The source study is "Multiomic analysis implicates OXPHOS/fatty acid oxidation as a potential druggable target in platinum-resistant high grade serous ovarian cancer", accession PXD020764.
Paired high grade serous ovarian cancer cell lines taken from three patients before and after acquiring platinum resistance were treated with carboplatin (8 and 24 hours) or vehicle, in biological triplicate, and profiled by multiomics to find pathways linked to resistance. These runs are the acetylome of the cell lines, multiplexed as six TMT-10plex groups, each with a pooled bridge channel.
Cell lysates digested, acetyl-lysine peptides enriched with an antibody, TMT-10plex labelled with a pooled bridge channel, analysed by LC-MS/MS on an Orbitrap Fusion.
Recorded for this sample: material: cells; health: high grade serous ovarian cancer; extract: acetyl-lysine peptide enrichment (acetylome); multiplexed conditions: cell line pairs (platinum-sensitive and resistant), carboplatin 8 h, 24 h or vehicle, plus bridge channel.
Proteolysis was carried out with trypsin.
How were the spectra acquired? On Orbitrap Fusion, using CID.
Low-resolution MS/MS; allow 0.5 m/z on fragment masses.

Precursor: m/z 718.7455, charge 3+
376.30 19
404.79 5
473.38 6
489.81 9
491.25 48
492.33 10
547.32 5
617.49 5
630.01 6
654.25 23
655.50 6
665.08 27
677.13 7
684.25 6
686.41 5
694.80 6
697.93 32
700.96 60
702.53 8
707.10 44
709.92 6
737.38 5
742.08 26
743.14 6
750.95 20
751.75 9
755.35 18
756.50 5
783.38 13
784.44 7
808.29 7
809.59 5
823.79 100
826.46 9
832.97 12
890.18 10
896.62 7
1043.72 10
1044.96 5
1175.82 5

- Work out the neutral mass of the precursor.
  Take the m/z, subtract 1.00728, multiply what remains by 3, and you get 2153.215 Da.

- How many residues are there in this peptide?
  Peptide length = 14 residues.

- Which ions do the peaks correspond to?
  376.30 y1; 473.38 y2-H2O; 491.25 y2; 492.33 y2 13C; 547.32 y7-H2O(2+); 630.01 y8(2+); 654.25 y3; 665.08 b9(2+); 684.25 b4; 686.41 y9(2+); 737.38 y4-H2O; 742.08 b11-H2O(2+); 750.95 b11(2+); 755.35 y4; 756.50 y4 13C; 783.38 b5; 784.44 b5 13C; 808.29 y5-H2O; 823.79 b12-H2O(2+) or b12-NH3(2+); 826.46 y5; 890.18 b13(2+); 896.62 b6; 1043.72 b7

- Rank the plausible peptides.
  (+229.16)-LNNLVLFDK(+42.01)ATYDK(+229.16) (firm, 99%)